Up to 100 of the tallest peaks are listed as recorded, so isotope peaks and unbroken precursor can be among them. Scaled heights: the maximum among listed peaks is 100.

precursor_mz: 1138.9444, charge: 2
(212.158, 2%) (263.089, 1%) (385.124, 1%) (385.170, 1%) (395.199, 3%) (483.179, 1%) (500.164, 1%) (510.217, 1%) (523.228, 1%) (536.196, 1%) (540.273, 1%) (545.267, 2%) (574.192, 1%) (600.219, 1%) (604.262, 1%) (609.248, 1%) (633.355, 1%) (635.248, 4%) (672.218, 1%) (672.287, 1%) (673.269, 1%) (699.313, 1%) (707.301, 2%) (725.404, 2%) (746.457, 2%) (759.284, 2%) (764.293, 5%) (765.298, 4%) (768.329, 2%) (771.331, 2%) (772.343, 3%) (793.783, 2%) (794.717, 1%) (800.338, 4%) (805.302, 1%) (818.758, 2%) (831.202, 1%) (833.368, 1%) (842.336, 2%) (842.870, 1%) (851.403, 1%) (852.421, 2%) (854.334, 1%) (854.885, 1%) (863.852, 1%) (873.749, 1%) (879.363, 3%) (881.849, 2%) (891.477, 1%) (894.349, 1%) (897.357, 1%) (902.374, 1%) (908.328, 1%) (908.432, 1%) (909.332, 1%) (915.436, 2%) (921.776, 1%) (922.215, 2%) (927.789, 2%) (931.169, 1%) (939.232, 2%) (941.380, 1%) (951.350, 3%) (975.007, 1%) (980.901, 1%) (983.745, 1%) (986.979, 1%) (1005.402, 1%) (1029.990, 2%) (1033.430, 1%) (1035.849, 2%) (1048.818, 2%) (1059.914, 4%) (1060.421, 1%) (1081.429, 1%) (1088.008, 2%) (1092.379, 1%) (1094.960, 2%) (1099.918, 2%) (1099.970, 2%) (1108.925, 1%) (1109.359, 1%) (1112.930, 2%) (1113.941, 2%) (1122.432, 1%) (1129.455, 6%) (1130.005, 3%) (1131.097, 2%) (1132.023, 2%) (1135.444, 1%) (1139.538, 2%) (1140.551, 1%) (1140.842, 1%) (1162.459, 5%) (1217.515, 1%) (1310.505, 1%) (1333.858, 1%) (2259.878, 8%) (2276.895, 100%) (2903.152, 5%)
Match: GTC(cam)TNTEGFFTC(cam)TTC(cam)GSGYR
Probability correct: 90%
Modifications: carbamidomethylation on C3, carbamidomethylation on C12 and carbamidomethylation on C15; Elemental formula: C92H137N27O35S3; Calculated monoisotopic mass: 2275.8933 Da; Explained intensity: 48%; Bonds covered: 6 of 19; From protein: Latent-transforming growth factor beta-binding protein 1 (LOC115162343, A0A673Y5A8); Neutral mass: 2275.874 Da
Marked peaks:
y3: 395.199
b6: 635.248
b7: 764.293
b7 isotope: 765.298
y7: 800.338
y15-NH3²⁺: 863.852
b9-NH3: 951.350
y18²⁺: 1059.914
y18²⁺ isotope: 1060.421
y10: 1162.459
precursor: 2276.895

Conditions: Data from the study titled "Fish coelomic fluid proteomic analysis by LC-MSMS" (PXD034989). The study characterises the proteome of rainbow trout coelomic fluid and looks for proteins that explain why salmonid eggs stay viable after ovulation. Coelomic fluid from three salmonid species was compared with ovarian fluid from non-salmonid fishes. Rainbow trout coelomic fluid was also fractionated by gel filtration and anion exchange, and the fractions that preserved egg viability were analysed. Proteolysis: trypsin. Acquisition instrument: timsTOF Pro.